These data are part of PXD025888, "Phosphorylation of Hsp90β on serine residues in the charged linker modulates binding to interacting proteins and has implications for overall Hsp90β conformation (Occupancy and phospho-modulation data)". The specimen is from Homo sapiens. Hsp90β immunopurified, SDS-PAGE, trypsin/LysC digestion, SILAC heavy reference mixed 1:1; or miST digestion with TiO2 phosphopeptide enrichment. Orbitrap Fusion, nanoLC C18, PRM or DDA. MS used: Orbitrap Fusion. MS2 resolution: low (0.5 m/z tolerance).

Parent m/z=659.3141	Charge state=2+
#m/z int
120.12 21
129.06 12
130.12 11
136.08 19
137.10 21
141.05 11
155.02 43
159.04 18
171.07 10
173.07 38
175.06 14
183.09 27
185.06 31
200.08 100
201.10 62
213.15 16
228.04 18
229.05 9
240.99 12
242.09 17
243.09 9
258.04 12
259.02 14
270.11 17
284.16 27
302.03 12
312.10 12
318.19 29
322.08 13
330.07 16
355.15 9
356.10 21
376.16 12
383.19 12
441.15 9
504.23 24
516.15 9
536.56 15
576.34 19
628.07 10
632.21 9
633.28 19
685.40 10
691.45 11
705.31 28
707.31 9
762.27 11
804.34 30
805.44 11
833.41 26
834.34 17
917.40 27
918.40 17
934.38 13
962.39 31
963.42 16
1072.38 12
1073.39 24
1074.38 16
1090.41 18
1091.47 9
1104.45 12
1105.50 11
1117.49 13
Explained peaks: 136.08 (imm Y), 137.10 (y1-H2O), 155.02 (y1), 159.04 (imm W), 200.08 (a2), 228.04 (b2), 318.19 (y2), 356.10 (b3), 504.23 (y3), 633.28 (y4), 685.40 (b6), 762.27 (y5), 833.41 (y6), 834.34 (y6 iso1), 962.39 (y7), 963.42 (y7 iso1), 1073.39 (y8-NH3), 1074.38 (y8-NH3 iso1), 1090.41 (y8), 1091.47 (y8 iso1)
Top hit: NLQEAEEWYK(+8)
P(correct): 0.99
Modified residues: a heavy SILAC label on K10 | Chemical formula: C53[13C]6H84N12[15N]2O20 | Calculated mass: 1316.6128 Da | Precursor mass error: +0.6 ppm | Bonds covered: 8 of 9 | Order not fixed by the main ion series: N1-L2